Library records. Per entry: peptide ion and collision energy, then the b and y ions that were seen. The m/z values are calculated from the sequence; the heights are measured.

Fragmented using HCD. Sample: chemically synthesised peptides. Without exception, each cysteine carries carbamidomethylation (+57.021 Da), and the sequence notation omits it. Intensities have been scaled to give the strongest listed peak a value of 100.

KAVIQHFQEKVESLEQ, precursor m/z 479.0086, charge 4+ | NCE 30
147.08   100% <y1> / 541.29   30% <b9++> / 719.40   16% <b12++> / 605.34   14% <b10++> / 654.87   14% <b11++> / 339.21   14% <b6++> / 508.94   14% <b13+++> / 762.91   12% <b13++> / 677.41   11% <b6> / 546.64   10% <b14+++>
589.65   9% <b15+++> / 819.45   8% <b14++> / 412.29   7% <b4> / 299.21   7% <b3> / 412.74   6% <b7++> / 476.77   6% <b8++> / 540.35   6% <b5> / 200.14   6% <b2> / 1081.58   6% <b9> / 479.93   6% <b12+++>
952.54   3% <b8> / 824.48   3% <b7> / 571.97   2% <y14+++>

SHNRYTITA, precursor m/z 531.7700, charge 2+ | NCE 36
380.18   100% <b6++> / 191.10   73% <y2> / 225.10   69% <b2> / 759.35   63% <b6> / 838.44   44% <y7> / 329.66   29% <b5++> / 872.44   26% <b7> / 495.24   19% <b4> / 436.72   14% <b7++> / 658.31   11% <b5>
248.12   9% <b4++> / 487.25   6% <b8++> / 488.25   5% <y8++> / 339.14   4% <b3> / 724.40   4% <y6> / 973.48   1% <b8> / 975.50   1% <y8> / 304.19   1% <y3>

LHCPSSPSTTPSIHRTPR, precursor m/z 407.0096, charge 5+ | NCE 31
482.28   100% <y8++> / 626.84   52% <y11++> / 411.18   47% <b3> / 251.15   37% <b2> / 433.75   34% <y7++> / 175.12   28% <y1> / 583.33   22% <y10++> / 333.69   19% <y5++> / 272.17   16% <y2> / 532.80   16% <y9++>
321.85   13% <y8+++> / 390.24   11% <y6++> / 682.30   8% <b6> / 298.14   5% <b5++> / 373.22   4% <y3> / 450.58   3% <y12+++> / 341.65   2% <b6++>